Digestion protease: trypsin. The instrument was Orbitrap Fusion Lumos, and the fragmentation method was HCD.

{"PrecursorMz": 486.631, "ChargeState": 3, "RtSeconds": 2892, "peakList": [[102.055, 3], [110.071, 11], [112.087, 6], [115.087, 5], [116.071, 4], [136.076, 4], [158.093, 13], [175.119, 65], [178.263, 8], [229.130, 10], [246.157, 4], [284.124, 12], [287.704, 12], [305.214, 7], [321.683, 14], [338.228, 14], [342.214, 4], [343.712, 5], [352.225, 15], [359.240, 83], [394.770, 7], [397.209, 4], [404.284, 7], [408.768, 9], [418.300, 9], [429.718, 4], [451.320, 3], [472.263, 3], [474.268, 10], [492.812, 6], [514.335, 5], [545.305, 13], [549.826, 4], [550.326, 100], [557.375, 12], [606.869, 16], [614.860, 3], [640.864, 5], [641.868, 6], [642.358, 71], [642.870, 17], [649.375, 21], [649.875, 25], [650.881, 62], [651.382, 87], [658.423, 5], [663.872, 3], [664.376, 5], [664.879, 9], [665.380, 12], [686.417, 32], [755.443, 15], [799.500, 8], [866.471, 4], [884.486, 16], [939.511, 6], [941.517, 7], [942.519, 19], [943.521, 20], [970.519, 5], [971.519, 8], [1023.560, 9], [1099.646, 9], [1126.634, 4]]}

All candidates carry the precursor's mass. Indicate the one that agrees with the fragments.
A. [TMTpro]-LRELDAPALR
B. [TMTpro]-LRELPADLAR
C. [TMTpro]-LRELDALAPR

B, i.e. [TMTpro]-LRELPADLAR. The b and y ion matches total 12 for A, 17 for B and 9 for C.

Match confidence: 99%
Matched peaks:
  102.06 Imm-E
  112.09 Imm-R-NH3
  158.09 y1-NH3
  175.12 y1
  229.13 y2-NH3
  246.16 y2
  284.12 internal PAD
  287.70 b2 2+
  305.21 intact tag
  321.68 y6 2+
  342.21 y3-NH3
  343.71 b3-NH3 2+
  352.23 b3 2+
  359.24 y3
  397.21 internal LPAD
  408.77 b4 2+
  418.30 b1
  474.27 y4
  492.81 b6 2+
  545.31 y5
  550.33 b7 2+
  557.38 b2-NH3
  606.87 b8 2+
  642.36 y6
  686.42 b3-NH3
  755.44 y7
  799.50 b4-NH3
  866.47 y8-H2O
  884.49 y8
  1023.56 y9-NH3
  1099.65 b7